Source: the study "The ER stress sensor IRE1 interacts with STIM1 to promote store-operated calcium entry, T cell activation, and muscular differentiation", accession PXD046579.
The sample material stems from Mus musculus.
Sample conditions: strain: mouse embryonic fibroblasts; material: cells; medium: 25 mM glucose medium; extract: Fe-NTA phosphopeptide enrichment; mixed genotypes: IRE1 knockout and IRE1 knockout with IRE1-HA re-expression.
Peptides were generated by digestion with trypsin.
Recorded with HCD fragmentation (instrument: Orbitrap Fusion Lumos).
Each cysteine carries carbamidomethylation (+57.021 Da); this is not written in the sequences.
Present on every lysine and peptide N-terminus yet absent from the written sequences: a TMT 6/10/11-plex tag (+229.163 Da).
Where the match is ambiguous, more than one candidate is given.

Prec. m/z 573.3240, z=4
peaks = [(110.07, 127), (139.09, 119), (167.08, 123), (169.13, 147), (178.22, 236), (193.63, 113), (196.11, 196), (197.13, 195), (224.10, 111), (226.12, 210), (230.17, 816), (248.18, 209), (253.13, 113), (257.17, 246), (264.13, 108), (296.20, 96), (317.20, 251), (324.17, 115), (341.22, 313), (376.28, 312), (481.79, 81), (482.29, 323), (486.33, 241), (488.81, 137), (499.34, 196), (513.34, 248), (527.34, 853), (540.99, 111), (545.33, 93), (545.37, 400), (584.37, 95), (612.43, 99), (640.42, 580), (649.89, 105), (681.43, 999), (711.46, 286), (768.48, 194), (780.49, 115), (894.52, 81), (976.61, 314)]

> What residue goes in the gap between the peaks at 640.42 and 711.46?
Subtraction gives 71.04, which matches the residue mass of alanine (A) (71.04).

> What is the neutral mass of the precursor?
The m/z less the proton mass (1.00728), all multiplied by 4, is 2289.267 Da.

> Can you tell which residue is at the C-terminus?
K (lysine).

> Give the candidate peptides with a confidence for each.
SPLLAGGS(ph)PPQPVVPAHK
Assignment confidence: 99%

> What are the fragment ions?
mz,ion
681.43,y4
527.34,b3
230.17,intact tag
640.42,b4
976.61,y7
341.22,y4++
376.28,y1
711.46,b5
317.20,b1
513.34,y2
257.17,y2++
226.12,internal PQ
499.34,a3
197.13,internal PV
768.48,b6
169.13,internal PV-CO
488.81,y7++
110.07,Imm-H
780.49,y5
649.89,y10++
612.43,a4
296.20,internal PVV
584.37,y3
894.52,b8-H3PO4

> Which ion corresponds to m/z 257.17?
The signal at m/z 257.17 corresponds to y2++, namely the last 2 residues (HK), charge 2+.

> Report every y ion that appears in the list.
y1, y2, y3, y4, y5, y7 and y10.